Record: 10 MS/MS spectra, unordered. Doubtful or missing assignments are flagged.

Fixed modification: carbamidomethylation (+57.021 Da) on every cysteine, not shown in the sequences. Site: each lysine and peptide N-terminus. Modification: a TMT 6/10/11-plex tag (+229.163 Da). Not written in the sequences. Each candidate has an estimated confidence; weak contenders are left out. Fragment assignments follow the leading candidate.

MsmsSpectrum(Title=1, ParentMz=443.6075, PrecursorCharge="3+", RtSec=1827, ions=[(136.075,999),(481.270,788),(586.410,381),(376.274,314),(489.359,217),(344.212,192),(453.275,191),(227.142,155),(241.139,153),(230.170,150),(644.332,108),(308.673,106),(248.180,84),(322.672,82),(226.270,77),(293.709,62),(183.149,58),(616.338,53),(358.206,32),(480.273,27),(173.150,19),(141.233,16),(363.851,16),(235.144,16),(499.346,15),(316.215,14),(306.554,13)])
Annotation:
376.27  y1 +K
489.36  y2 +L
586.41  y3 +P
293.71  y3^2
344.21  b1 +N
481.27  b2 +H
241.14  b2^2
644.33  b3 +Y
322.67  b3^2
316.22  a1
453.28  a2
616.34  a3
136.08  imm(Y)
230.17  whole tag
Assignment: NHYVPLK (prob. 0.98)
Taxon: Homo sapiens

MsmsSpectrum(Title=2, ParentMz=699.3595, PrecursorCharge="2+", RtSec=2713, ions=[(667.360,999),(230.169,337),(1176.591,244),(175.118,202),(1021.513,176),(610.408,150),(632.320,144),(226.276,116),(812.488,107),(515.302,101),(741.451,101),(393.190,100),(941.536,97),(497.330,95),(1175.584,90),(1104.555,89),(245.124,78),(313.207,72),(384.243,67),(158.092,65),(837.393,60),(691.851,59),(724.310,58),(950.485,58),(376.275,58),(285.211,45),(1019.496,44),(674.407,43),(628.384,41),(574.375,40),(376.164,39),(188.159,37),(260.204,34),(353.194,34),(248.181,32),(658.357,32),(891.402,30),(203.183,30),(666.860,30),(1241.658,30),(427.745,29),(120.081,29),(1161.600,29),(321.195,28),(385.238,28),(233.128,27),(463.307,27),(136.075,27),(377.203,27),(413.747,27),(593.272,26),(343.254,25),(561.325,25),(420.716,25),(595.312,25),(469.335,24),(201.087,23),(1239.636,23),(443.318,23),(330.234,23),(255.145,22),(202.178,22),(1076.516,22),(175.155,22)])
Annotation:
175.12  y1 +R
393.19  y3 +MS
593.27  y5 +AE
724.31  y6 +M
837.39  y7 +L
950.49  y8 +L
1021.51  y9 +A
377.20  b1 +M[Oxidation]
561.33  b3 +AL
674.41  b4 +L
158.09  y1-NH3
245.12  y2-NH3
376.16  y3-NH3
384.24  b2-CH4SO
497.33  b3-CH4SO
610.41  b4-CH4SO
741.45  b5-CH4SO
812.49  b6-CH4SO
941.54  b7-CH4SO
667.36  precursor-CH4SO^2
230.17  whole tag
Assignment: M[Oxidation]ALLMAEMSR (prob. 0.99)
Taxon: Homo sapiens

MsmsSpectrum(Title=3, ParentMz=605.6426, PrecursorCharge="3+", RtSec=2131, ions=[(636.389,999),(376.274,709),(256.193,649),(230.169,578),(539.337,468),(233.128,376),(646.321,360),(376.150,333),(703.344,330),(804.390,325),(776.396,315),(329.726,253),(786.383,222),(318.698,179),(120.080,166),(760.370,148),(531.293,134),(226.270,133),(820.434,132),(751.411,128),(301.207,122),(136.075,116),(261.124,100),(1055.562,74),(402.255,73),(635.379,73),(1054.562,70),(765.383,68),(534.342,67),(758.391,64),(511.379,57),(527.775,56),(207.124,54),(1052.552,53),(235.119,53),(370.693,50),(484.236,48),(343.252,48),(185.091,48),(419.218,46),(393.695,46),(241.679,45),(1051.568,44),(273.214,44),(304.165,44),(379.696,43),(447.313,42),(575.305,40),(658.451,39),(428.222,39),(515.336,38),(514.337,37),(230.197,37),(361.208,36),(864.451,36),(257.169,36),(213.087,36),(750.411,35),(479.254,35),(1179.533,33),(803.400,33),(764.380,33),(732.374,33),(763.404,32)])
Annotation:
376.27  y1 +K
539.34  y2 +Y
636.39  y3 +P
318.70  y3^2
751.41  y4 +D
301.21  b1 +A
402.26  b2 +T
531.29  b3 +E
646.32  b4 +D
703.34  b5 +G
804.39  b6 +T
1179.53  b9 +PYD
786.38  b6-H2O
273.21  a1
776.40  a6
185.09  int. DP-CO
213.09  int. DP
233.13  int. PY-CO
261.12  int. PY
376.15  int. PYD
136.08  imm(Y)
230.17  whole tag
Assignment: ATEDGTPYDPYK (prob. 0.99)
Taxon: Homo sapiens

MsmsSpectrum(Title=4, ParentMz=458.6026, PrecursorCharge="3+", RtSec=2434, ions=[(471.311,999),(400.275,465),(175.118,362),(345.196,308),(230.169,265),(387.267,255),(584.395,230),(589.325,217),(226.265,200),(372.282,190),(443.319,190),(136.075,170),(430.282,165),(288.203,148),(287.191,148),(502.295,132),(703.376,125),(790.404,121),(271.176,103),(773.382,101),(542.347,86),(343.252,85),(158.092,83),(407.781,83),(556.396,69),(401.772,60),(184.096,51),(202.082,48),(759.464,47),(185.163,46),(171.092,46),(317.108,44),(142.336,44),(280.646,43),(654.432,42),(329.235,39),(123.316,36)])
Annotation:
175.12  y1 +R
288.20  y2 +I
387.27  y3 +V
502.30  y4 +D
589.33  y5 +S
703.38  y6 +N
790.40  y7 +S
287.19  b1 +G
400.28  b2 +L
471.31  b3 +A
584.40  b4 +L
158.09  y1-NH3
271.18  y2-NH3
773.38  y7-NH3
372.28  a2
443.32  a3
202.08  int. SN
317.11  int. NSD
230.17  whole tag
Assignment: GLALSNSDVIR (prob. 0.99)
Taxon: Homo sapiens

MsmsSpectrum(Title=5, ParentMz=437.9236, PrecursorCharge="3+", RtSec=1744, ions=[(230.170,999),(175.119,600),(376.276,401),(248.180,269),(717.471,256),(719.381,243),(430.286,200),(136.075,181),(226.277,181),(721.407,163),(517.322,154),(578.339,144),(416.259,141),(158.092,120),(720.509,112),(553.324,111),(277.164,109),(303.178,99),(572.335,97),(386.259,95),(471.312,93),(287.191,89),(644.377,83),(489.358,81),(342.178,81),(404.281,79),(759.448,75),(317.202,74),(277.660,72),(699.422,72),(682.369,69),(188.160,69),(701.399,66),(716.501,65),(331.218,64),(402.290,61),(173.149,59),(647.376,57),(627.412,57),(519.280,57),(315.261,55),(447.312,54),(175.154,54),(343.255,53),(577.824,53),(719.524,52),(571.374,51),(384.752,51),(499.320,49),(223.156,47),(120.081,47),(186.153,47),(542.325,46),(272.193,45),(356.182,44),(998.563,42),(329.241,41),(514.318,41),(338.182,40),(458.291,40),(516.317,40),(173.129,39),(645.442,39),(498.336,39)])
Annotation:
175.12  y1 +R
303.18  y2 +Q
416.26  y3 +L
553.32  y4 +H
277.16  y4^2
682.37  y5 +E
331.22  b1 +T
430.29  b2 +V
517.32  b3 +S
759.45  b5 +LE
158.09  y1-NH3
402.29  a2
230.17  whole tag
Assignment: TVSLEHLQR (prob. 0.99)
Taxon: Homo sapiens

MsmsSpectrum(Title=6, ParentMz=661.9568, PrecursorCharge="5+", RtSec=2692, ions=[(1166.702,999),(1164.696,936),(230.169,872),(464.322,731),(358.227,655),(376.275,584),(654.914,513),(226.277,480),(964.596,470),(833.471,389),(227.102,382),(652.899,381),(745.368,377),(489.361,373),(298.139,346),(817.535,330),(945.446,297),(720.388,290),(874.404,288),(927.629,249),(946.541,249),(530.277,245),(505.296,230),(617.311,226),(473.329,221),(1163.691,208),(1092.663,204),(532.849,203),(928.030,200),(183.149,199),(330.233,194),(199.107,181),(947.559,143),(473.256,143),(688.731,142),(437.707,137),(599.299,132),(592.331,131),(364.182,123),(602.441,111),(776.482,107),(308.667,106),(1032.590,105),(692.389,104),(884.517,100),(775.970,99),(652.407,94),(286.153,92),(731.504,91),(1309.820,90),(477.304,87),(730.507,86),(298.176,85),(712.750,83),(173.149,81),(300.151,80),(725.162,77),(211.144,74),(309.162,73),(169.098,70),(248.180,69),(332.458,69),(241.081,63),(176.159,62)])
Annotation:
376.28  y1 +K
473.33  y2 +P
927.63  y4 +PK
464.32  y4^2
532.85  y5^2 +H
654.91  y7^2 +PF
775.97  y9^2 +LE
1032.59  y14^2
688.73  y14^3
358.23  b1 +Q
473.26  b2 +D
530.28  b3 +G
617.31  b4 +S
745.37  b5 +Q
874.40  b6 +E
945.45  b7 +A
599.30  b4-H2O
330.23  a1
298.14  int. EAP
298.18  int. PLS
230.17  whole tag
Assignment: QDGSQEAPEAPLSSELEPFHPKPK (prob. 0.99)
Taxon: Homo sapiens

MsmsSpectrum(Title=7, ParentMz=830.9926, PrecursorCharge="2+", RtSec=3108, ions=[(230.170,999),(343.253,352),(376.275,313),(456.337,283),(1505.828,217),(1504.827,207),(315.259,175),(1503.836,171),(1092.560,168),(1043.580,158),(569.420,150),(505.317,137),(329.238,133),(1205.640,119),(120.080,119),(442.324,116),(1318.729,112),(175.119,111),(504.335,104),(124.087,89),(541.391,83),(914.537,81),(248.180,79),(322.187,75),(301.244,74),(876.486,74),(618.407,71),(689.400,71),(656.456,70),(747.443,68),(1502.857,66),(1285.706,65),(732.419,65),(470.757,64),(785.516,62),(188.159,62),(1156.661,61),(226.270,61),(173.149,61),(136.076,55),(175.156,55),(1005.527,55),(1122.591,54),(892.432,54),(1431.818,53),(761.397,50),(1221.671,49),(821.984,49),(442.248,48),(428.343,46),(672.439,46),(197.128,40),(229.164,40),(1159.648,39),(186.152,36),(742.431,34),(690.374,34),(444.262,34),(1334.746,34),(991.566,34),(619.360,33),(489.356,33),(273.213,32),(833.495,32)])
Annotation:
376.28  y1 +K
505.32  y2 +E
618.41  y3 +I
747.44  y4 +E
876.49  y5 +E
1005.53  y6 +E
1092.56  y7 +S
1205.64  y8 +L
1318.73  y9 +L
343.25  b1 +L
456.34  b2 +L
569.42  b3 +L
656.46  b4 +S
914.54  b6 +EE
1043.58  b7 +E
1156.66  b8 +I
1285.71  b9 +E
315.26  a1
428.34  a2
821.98  precursor-H2O^2
230.17  whole tag
Assignment: LLLSEEEIEK (prob. 0.99)
Taxon: Homo sapiens

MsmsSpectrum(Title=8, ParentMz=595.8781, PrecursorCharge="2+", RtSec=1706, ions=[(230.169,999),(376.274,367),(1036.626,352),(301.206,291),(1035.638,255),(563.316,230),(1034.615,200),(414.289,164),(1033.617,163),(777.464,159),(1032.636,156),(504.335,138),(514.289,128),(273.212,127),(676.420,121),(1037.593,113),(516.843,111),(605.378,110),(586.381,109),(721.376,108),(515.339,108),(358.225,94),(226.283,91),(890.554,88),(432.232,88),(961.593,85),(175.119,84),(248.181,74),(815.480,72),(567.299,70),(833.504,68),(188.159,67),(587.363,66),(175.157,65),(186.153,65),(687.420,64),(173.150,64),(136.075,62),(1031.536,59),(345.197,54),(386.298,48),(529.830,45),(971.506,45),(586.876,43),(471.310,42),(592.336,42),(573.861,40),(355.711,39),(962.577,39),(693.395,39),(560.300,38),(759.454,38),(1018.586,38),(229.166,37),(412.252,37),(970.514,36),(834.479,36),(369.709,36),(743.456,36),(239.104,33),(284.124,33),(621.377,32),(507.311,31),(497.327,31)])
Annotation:
376.27  y1 +K
504.34  y3 +GA
605.38  y4 +T
676.42  y5 +A
777.46  y6 +T
414.29  b2 +LA
515.34  b3 +T
586.38  b4 +A
687.42  b5 +T
815.48  b7 +GA
759.45  y6-H2O
497.33  b3-H2O
386.30  a2
586.88  precursor-H2O^2
587.36  precursor-NH3^2
230.17  whole tag
Assignment: LATATGAK (prob. 0.55) / ALTATGAK (prob. 0.40)

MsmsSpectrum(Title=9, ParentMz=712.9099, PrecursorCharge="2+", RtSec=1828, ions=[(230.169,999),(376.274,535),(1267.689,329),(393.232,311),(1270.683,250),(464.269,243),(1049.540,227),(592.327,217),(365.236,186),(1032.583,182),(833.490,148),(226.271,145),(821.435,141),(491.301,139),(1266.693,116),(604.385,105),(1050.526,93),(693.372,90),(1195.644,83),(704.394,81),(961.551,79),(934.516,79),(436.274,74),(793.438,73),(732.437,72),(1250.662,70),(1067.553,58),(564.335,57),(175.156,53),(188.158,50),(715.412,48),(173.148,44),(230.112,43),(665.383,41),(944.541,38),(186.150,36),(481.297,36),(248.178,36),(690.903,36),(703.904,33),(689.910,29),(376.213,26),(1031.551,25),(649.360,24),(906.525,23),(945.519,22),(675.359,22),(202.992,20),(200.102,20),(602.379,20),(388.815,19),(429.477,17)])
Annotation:
376.27  y1 +K
491.30  y2 +D
604.39  y3 +L
732.44  y4 +Q
833.49  y5 +T
961.55  y6 +Q
1032.58  y7 +A
393.23  b1 +Y
464.27  b2 +A
592.33  b3 +Q
693.37  b4 +T
821.44  b5 +Q
934.52  b6 +L
1049.54  b7 +D
715.41  y4-NH3
675.36  b4-H2O
365.24  a1
436.27  a2
564.34  a3
665.38  a4
793.44  a5
906.53  a6
703.90  precursor-H2O^2
704.39  precursor-NH3^2
200.10  int. AQ
230.11  int. QT
230.17  whole tag
Assignment: YAQTQLDK (prob. 0.99)
Taxon: Homo sapiens

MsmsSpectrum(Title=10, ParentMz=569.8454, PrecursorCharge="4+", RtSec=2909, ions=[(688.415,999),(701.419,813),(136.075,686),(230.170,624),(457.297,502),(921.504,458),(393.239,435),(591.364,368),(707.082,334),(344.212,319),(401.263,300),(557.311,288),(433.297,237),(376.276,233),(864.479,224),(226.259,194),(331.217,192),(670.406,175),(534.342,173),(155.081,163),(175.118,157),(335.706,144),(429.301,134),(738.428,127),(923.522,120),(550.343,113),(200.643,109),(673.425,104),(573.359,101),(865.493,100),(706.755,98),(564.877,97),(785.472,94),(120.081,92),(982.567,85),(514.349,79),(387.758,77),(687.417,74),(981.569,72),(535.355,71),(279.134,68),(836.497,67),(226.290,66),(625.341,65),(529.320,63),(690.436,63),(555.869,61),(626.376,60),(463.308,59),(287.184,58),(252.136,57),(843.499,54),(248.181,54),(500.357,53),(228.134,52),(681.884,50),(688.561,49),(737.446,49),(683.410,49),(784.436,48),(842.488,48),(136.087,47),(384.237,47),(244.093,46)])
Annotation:
175.12  y1 +R
387.76  y4^2 +ELK
625.34  y8^2
681.88  y9^2 +L
738.43  y10^2 +L
401.26  b3^2 +VKD
514.35  b5^2 +LL
564.88  b6^2 +T
687.42  b8^2 +MN
701.42  b12^3
555.87  b6-H2O^2
864.48  b11-NH3^2
230.17  whole tag
Assignment: VKDLLTMNEELKR (prob. 0.80) / LPSLKGTMSLQAGASK (prob. 0.10)

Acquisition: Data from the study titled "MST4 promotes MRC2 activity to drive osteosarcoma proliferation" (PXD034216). The sample was sourced from Homo sapiens. The sample: strain: SaOS-2; material: osteosarcoma cells; tmt mix: MST4 overexpression and empty vector control, three replicates each. The digesting enzyme was trypsin. Spectra were acquired by HCD fragmentation; the instrument was Orbitrap Fusion.